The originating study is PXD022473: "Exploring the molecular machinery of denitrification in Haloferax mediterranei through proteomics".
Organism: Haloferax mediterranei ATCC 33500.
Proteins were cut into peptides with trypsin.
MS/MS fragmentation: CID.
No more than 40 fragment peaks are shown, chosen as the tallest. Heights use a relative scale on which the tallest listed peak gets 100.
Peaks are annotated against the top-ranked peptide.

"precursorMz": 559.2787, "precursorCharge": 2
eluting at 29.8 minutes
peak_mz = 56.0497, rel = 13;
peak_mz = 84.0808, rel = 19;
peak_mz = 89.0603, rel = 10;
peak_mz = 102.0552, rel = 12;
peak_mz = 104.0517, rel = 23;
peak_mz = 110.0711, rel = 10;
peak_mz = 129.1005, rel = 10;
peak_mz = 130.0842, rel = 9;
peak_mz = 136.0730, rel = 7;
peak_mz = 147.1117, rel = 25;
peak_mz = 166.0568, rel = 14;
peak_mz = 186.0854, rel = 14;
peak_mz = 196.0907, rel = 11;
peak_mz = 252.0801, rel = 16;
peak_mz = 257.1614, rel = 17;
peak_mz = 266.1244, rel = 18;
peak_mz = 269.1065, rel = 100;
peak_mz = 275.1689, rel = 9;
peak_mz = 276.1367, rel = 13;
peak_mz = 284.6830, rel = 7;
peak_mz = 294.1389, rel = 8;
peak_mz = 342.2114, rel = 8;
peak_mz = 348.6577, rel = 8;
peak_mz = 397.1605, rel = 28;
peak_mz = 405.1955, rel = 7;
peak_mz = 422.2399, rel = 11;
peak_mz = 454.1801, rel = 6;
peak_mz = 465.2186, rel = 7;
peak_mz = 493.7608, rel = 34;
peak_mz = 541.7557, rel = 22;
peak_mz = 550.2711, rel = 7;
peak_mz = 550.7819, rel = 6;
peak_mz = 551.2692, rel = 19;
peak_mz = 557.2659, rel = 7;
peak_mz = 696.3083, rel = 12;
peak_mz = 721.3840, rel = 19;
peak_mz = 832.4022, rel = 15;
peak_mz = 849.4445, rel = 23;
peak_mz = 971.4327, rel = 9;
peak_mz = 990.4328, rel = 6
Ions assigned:
- 84.0808: K-NH3 immonium
- 102.0552: E immonium
- 104.0517: M immonium
- 110.0711: H immonium
- 129.1005: y1-H2O+
- 130.0842: y1-NH3+
- 147.1117: y1+
- 186.0854: int(QG)
- 257.1614: y2-H2O+
- 266.1244: int(HQ)
- 269.1065: b2+
- 275.1689: y2+
- 348.6577: b6++
- 397.1605: b3+
- 422.2399: y3+
- 454.1801: b4+
- 493.7608: y8++
- 550.2711: precursor-H2O++
- 551.2692: y4+
- 696.3083: b6+
- 721.3840: y6+
- 832.4022: y7-NH3+
- 849.4445: y7+
- 971.4327: b8+
Candidate peptides:
1) MHQGIEFQK: secure
Molecular formula: C49H76N14O14S | Calculated mass: 1116.5386 Da | Precursor error: +3.8 ppm | Taxon: Haloferax mediterranei | Observed mass: 1116.543 Da | Residues whose order the peaks leave open: none